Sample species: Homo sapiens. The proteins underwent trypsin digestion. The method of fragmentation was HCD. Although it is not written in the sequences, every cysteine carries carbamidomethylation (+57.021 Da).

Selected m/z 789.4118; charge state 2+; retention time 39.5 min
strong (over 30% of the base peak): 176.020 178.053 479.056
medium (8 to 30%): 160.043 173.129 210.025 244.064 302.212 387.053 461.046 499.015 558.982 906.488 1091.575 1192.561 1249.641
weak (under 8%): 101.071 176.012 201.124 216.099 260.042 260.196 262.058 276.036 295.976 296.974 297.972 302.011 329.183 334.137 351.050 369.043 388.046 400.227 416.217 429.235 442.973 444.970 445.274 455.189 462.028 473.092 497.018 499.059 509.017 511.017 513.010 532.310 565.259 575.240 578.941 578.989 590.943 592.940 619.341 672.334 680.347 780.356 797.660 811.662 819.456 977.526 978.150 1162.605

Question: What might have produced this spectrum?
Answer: SLQSANASSLSSGQLK (confidence 99%)

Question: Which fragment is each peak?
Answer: y2 +LK (260.196), y4 +GQ (445.274), y5 +S (532.310), y6 +S (619.341), y8 +SL (819.456), y9 +S (906.488), y10 +A (977.526), y11 +N (1091.575), y12 +A (1162.605), y13 +S (1249.641), b2 +SL (201.124), b3 +Q (329.183), b4 +S (416.217), b7 +ANA (672.334), y14-18^2 (680.347), a2 (173.129), imm Q (101.071)

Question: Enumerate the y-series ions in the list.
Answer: y2, y4, y5, y6, y8, y9, y10, y11, y12 and y13.